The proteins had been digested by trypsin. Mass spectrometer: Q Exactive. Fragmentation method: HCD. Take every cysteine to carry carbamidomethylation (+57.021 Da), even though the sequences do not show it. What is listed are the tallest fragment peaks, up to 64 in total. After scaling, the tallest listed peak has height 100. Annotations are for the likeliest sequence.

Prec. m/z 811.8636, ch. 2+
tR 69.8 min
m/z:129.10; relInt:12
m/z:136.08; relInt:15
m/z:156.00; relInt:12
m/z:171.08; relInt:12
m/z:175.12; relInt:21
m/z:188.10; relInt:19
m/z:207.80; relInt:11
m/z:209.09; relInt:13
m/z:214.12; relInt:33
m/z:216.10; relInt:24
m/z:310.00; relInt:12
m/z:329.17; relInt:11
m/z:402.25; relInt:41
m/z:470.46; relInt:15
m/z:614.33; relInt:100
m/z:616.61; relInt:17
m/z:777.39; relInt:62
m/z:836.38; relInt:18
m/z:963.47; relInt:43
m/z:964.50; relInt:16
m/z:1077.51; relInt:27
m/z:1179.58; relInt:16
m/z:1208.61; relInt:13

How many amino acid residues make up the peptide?
13 residues long.

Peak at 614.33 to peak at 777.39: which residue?
The match is tyrosine (Y): gap 163.06, residue mass 163.06.

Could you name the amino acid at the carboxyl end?
That is arginine (R).

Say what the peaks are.
175.12 -> y1 +R, 402.25 -> y3 +NI, 614.33 -> y5 +PD, 777.39 -> y6 +Y, 963.47 -> y7 +W, 1077.51 -> y8 +N, 216.10 -> b2 +NT, 188.10 -> a2, 136.08 -> immonium Y

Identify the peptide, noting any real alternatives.
NTNDTNWYPDNIR - 99%

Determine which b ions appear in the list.
b2.

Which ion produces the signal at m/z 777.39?
What appears at m/z 777.39 is y6, namely the last 6 residues (YPDNIR), charge 1+.

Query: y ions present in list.
y1, y3, y5, y6, y7 and y8.

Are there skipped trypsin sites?
No.